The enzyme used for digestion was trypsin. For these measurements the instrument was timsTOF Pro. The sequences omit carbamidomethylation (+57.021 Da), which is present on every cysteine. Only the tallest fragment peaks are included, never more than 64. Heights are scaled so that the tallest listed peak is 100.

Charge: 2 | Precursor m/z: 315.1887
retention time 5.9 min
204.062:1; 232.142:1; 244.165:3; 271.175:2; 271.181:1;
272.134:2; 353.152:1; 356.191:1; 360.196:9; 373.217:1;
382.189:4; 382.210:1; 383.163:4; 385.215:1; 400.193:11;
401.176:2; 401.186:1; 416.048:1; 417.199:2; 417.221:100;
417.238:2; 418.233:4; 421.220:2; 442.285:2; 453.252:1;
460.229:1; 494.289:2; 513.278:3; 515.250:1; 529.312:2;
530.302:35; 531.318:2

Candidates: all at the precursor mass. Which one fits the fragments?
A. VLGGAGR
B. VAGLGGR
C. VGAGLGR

Choice A (VLGGAGR).

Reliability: firm
Ion assignments: 232.142 is y2, 360.196 is y4, 417.221 is y5, 530.302 is y6, 400.193 is y5-NH3, 513.278 is y6-NH3